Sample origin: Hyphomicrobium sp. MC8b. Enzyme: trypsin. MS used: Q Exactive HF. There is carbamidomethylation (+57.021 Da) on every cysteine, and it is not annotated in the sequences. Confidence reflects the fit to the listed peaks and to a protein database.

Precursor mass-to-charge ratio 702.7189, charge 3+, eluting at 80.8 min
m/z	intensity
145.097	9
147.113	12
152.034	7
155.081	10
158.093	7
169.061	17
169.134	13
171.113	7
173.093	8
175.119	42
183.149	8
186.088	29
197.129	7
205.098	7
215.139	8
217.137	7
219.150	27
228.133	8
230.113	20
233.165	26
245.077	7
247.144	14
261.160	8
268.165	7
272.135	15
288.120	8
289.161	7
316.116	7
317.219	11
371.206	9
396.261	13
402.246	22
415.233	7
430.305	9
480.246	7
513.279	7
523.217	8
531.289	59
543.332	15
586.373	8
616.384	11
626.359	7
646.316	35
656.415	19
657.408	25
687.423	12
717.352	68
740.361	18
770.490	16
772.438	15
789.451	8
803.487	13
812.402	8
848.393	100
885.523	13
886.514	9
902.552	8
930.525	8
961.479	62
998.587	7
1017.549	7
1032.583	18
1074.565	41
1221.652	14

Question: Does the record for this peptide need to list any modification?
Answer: Modifications to report: none.

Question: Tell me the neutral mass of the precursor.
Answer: 2105.135 Da, from (m/z − 1.00728) × 3.

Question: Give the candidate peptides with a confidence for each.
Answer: FIKGPIFTQLLMADEINR
Confidence: 99%

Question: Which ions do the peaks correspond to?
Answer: y1 at 175.119, y2 at 289.161, y3 at 402.246, y4 at 531.289, y5 at 646.316, y6 at 717.352, y7 at 848.393, y8 at 961.479, y9 at 1074.565, b2 at 261.160, b5 at 543.332, b6 at 656.415, b7 at 803.487, b9 at 1032.583, y1-NH3 at 158.093, y2-NH3 at 272.135, y4-H2O at 513.279, b8-H2O at 886.514, a2 at 233.165, int. GP at 155.081, int. IN at 228.133, int. TQ at 230.113, int. DE at 245.077, int. GPI at 268.165, int. ADE at 316.116, int. IKGP at 396.261, int. GPIF at 415.233